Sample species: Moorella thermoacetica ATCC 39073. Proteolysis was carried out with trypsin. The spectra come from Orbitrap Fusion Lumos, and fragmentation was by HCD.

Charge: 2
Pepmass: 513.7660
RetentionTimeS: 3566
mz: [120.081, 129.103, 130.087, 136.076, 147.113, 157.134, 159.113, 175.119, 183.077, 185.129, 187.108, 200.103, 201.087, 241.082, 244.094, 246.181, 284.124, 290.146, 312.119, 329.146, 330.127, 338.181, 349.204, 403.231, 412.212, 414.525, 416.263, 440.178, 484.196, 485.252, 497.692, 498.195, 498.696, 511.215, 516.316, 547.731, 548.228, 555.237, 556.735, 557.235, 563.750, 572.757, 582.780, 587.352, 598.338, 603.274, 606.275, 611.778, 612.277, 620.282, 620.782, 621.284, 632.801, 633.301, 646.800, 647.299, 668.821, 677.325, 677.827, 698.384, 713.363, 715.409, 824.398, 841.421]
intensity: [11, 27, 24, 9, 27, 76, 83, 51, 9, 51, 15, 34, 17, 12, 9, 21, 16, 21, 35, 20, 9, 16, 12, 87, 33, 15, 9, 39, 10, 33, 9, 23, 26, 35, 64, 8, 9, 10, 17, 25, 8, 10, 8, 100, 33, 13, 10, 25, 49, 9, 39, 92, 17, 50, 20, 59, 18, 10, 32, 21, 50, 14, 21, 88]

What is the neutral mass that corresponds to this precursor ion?
A neutral mass of 1025.517 Da follows from (m/z − 1.00728) × 2.

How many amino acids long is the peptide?
9 residues in total.

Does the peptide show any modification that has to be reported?
Yes, as follows: cyclisation to pyroglutamate on the N-terminus.

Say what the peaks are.
y1 = 175.119 | b2 = 241.082 | a3 = 284.124 | y2 = 290.146 | b3 = 312.119 | internal-EAQ = 329.146 | y6-H2O++ = 349.204 | y3 = 403.231 | b4 = 440.178 | b5 = 511.215 | y4 = 516.316 | y5 = 587.352 | y6-NH3 = 698.384 | y6 = 715.409

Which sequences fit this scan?
[Gln->pyro-Glu]-QEAQAILDR (99%)

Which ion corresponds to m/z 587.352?
The peak at m/z 587.352 belongs to y5, i.e. the last 5 residues (AILDR), charge 1+.